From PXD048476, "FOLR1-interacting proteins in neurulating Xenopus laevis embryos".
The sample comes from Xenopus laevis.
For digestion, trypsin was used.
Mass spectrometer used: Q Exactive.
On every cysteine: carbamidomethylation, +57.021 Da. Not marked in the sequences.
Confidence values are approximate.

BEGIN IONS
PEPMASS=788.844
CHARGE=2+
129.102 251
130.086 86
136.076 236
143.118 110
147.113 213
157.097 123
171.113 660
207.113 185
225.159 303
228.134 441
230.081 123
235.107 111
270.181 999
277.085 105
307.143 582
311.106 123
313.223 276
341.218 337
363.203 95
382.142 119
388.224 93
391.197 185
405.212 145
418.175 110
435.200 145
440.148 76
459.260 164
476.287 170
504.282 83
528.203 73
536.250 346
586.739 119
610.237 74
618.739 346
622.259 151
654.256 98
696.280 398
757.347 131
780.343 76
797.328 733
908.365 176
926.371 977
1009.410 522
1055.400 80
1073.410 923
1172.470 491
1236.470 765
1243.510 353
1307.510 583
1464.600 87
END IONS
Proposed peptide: IGVAYM[+15.9949]ETCTQCK (99%)
PTMs: oxidation on M6; Calculated monoisotopic mass: 1575.6731 Da; Backbone bonds with an ion: 11 of 12; Observed mass: 1575.673 Da; Order taken from the database: I1-G2
Assigned peaks: 147.113 y1 | 307.143 y2 | 435.200 y3 | 536.250 y4 | 696.280 y5 | 797.328 y6 | 926.371 y7 | 1073.410 y8 | 1236.470 y9 | 618.739 y9²⁺ | 1307.510 y10 | 654.256 y10²⁺ | 171.113 b2 | 270.181 b3 | 341.218 b4 | 504.282 b5 | 129.102 y1-H2O | 130.086 y1-NH3 | 418.175 y3-NH3 | 908.365 y7-H2O | 1009.410 y8-CH4SO | 1055.400 y8-H2O | 528.203 y8-H2O²⁺ | 1172.470 y9-CH4SO | 586.739 y9-CH4SO²⁺ | 1243.510 y10-CH4SO | 622.259 y10-CH4SO²⁺ | 143.118 a2 | 313.223 a4 | 476.287 a5 | 157.097 int(GV) | 207.113 int(AY-CO) | 228.134 int(GVA) | 235.107 int(AY) | 277.085 int(M[+15.9949]E) | 311.106 int(YM[+15.9949]) | 382.142 int(AYM[+15.9949]) | 391.197 int(GVAY) | 440.148 int(YM[+15.9949]E) | 136.076 imm(Y)